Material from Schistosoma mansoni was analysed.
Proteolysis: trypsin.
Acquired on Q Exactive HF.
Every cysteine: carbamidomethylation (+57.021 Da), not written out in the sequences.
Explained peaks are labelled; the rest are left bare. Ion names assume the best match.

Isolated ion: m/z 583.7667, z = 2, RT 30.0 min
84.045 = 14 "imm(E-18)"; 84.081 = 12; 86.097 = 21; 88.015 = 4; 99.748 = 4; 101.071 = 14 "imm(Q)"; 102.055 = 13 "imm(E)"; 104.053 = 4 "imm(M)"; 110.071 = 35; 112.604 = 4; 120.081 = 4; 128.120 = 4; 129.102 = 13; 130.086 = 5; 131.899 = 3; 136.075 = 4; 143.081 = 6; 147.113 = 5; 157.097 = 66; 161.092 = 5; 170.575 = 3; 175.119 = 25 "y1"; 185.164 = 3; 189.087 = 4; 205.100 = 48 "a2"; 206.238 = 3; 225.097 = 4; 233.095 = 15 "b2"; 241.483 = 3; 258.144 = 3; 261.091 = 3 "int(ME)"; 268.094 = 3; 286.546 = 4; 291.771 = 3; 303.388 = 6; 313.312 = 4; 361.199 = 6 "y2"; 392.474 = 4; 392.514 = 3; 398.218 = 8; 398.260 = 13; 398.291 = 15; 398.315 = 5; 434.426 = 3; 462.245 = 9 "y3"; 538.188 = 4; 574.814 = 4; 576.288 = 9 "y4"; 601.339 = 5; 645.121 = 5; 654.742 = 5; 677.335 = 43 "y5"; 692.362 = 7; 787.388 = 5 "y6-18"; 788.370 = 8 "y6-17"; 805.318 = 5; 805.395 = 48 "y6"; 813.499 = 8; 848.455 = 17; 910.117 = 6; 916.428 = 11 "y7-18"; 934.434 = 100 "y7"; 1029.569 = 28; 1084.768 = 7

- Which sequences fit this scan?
  - TMEQTNTWR: 0.99

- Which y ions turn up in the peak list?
  y1, y2, y3, y4, y5, y6 and y7.